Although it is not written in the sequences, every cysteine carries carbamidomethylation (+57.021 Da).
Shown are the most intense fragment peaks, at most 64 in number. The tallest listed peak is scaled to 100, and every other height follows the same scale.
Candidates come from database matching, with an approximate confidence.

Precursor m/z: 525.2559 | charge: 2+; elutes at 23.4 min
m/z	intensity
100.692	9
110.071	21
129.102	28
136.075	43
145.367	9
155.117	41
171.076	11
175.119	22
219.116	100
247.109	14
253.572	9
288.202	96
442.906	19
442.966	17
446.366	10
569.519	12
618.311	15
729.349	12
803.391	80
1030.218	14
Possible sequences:
- M(ox)VGQQSDLR (99%)
Modifications: oxidation on M1; Monoisotopic mass: 1048.4971 Da; Explained intensity: 58%; Cleavages seen: 4 of 8; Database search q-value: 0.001; Source protein: VWFA domain-containing protein (HMPREF9195_01818, A0AA87NQQ6); Protein positions: 512-520; Residues the ladder does not order: M1-V2, G3-Q4, Q5-D7
What each peak is: a2 at 219.116 | y2 at 288.202 | y7 at 803.391 | y1 at 175.119 | y5 at 618.311 | b2 at 247.109 | y6-NH3 at 729.349

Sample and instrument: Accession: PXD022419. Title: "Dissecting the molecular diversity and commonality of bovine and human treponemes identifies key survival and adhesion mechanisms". Experimental condition: material: cell pellet. Proteolysis was carried out with trypsin. Measured on Q Exactive.